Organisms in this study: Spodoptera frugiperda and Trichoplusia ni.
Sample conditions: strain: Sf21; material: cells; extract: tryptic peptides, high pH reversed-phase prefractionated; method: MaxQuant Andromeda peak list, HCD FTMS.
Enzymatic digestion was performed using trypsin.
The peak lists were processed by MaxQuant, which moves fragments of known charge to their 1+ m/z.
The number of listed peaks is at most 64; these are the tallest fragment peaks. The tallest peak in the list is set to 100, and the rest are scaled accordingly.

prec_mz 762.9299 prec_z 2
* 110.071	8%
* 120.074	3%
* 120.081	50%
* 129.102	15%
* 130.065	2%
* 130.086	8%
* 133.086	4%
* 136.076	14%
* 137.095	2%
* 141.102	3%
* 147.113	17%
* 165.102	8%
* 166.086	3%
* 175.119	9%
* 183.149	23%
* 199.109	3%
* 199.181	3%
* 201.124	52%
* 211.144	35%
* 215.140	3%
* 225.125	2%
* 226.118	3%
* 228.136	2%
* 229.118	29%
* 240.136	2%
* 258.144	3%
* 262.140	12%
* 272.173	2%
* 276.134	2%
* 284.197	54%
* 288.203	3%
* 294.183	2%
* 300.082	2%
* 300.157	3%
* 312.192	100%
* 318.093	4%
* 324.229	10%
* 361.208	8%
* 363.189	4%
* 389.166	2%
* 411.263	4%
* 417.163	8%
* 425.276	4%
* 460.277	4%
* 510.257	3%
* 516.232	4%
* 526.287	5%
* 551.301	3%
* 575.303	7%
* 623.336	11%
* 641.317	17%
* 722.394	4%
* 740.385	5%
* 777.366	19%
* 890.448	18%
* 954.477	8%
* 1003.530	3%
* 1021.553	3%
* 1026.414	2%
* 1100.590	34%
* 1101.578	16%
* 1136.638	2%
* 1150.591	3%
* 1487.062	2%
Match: [Formyl]-IGLIPLISDDVVDK (good, 85%)
Theoretical neutral mass: 1523.8447 Da; Bonds covered: 11 of 13; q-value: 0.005; Neutral mass: 1523.845 Da
Peaks accounted for: 312.192 b(3) | 284.197 a(3) | 201.124 IS internal | 211.144 IP internal | 1100.590 y(10) | 183.149 IP-CO internal | 777.366 y(7) | 890.448 y(8) | 147.113 y(1) | 641.317 PLISDD internal | 129.102 y(1)-H2O | 262.140 y(2) | 324.229 LIP internal | 361.208 y(3) | 417.163 SDDV internal | 130.086 y(1)-NH3 | 575.303 y(5) | 526.287 PLISD internal | 425.276 b(4) | 318.093 SDD internal | 411.263 PLIS internal | 460.277 y(4) | 1003.530 y(9) | 199.109 b(2) | 294.183 b(3)-H2O | 300.082 SDD-H2O internal